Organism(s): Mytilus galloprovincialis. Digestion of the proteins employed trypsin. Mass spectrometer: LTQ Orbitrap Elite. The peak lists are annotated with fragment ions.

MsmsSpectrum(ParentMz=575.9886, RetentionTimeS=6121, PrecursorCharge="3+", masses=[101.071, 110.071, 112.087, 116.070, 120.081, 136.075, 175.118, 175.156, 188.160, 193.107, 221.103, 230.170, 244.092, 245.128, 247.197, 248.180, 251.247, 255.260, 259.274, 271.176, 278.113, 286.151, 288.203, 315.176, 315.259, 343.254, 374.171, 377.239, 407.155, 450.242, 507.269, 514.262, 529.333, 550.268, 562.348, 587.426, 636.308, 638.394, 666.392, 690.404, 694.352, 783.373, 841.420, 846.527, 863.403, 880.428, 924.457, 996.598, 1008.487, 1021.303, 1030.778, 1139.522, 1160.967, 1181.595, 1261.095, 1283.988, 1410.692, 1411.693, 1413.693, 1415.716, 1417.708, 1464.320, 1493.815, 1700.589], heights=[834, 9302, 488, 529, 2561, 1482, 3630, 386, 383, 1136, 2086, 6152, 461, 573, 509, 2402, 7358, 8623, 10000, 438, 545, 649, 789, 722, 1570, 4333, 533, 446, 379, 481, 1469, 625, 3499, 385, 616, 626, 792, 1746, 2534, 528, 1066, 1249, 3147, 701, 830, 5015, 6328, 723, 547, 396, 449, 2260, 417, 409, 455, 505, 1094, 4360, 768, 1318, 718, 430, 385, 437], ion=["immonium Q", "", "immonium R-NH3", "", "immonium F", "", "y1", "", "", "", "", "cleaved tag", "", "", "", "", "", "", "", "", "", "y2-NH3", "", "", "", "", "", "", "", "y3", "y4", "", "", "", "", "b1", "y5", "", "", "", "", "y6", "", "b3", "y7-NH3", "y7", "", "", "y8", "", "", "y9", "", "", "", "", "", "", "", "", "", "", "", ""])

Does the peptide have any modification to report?
Yes. To be listed: a TMT 6/10/11-plex tag on the N-terminus and a TMT 6/10/11-plex tag on K1.

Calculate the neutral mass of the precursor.
By the relation M = (m/z − 1.00728) × 3, M is 1724.944 Da.

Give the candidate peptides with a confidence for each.
(+229.16)-K(+229.16)MQPFEGFQR, 99%

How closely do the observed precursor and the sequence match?
Error +0.1 ppm vs. calculated m/z 575.9885.

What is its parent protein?
Heterogeneous nuclear ribonucleoprotein U-like protein 1 (MGAL_10B089237, A0A8B6GMB0), residues 518 to 527.

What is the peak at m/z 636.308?
The identity of the m/z 636.308 peak is y5: the last 5 residues (EGFQR), charge 1+.

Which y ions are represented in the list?
y1, y3, y4, y5, y6, y7, y8 and y9.